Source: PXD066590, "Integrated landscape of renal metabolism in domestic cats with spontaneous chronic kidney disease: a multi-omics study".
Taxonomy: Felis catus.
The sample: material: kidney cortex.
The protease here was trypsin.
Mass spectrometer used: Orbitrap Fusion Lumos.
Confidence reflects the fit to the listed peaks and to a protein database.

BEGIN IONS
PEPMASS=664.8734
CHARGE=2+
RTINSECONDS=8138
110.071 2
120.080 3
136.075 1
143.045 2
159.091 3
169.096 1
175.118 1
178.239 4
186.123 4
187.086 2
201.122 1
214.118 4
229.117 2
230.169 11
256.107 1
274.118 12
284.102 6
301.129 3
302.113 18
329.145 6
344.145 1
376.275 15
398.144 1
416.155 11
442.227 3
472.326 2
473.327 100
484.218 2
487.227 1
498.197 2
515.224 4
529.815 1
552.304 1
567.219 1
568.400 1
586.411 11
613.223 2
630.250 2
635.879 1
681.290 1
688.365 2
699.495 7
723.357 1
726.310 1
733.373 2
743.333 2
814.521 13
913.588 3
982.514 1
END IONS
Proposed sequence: DWNVDLIPK(tmt) [confident, 99%]
Mass error: -1.2 ppm | Share of listed intensity explained: 88% | Neutral mass: 1327.732 Da
Matched peaks:
m/z 159.091: immonium W
m/z 186.123: int(NV-CO)
m/z 201.122: int(DL-CO)
m/z 214.118: int(NV)
m/z 229.117: int(DL)
m/z 230.169: cleaved tag
m/z 274.118: a2
m/z 284.102: b2-H2O
m/z 301.129: int(WN)
m/z 302.113: b2
m/z 329.145: int(NVD)
m/z 376.275: y1
m/z 398.144: b3-H2O
m/z 416.155: b3
m/z 442.227: int(NVDL)
m/z 473.327: y2
m/z 487.227: a4
m/z 498.197: b4-NH3
m/z 515.224: b4
m/z 568.400: y3-H2O
m/z 586.411: y3
m/z 613.223: b5-NH3
m/z 630.250: b5
m/z 699.495: y4
m/z 726.310: b6-NH3
m/z 743.333: b6
m/z 814.521: y5
m/z 913.588: y6